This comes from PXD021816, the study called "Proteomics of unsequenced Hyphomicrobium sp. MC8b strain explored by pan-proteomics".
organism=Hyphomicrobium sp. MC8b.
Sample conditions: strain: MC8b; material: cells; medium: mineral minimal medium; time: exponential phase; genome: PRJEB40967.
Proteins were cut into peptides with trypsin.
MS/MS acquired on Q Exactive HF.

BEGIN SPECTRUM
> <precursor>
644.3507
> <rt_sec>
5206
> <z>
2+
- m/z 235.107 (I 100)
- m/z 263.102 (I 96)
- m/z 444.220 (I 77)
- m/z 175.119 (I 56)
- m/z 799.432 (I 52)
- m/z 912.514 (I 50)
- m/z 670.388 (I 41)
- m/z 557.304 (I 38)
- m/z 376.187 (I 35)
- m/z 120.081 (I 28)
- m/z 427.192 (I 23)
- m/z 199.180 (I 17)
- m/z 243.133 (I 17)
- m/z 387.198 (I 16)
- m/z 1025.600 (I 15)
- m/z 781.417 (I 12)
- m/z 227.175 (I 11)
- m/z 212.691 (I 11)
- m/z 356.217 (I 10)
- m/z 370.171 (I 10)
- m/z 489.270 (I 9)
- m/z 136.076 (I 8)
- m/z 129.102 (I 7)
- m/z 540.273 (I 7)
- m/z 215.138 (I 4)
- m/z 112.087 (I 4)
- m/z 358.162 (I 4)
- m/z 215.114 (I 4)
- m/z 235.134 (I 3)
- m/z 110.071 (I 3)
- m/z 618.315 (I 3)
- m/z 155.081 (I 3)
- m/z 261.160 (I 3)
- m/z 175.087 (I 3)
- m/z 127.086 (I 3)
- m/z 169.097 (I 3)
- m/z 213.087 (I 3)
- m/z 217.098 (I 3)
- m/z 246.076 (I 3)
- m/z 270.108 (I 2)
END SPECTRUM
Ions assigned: 175.119 is y1, 387.198 is y3, 444.220 is y4, 557.304 is y5, 670.388 is y6, 799.432 is y7, 912.514 is y8, 1025.600 is y9, 263.102 is b2, 376.187 is b3, 489.270 is b4, 618.315 is b5, 370.171 is y3-17, 427.192 is y4-17, 540.273 is y5-17, 781.417 is y7-18, 235.107 is a2, 127.086 is internal-GP-28, 155.081 is internal-GP, 199.180 is internal-LL-28, 213.087 is internal-PD, 215.138 is internal-LE-28, 227.175 is internal-LL, 243.133 is internal-LE, 261.160 is internal-FL, 270.108 is internal-GPD, 356.217 is internal-LLE, 112.087 is imm. R-17, 120.081 is imm. F
Sequences that fit:
* DFLLELLGPDR, 0.99
Chemical formula: C59H94N14O18
Calculated mass: 1286.6871 Da
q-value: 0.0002
Protein match: Isoquinoline 1-oxidoreductase, beta subunit (SAMN04488557_2727, A0A1I7NQ50)
Precursor neutral mass: 1286.687 Da
Residues the ladder does not order: D1-F2, P9-D10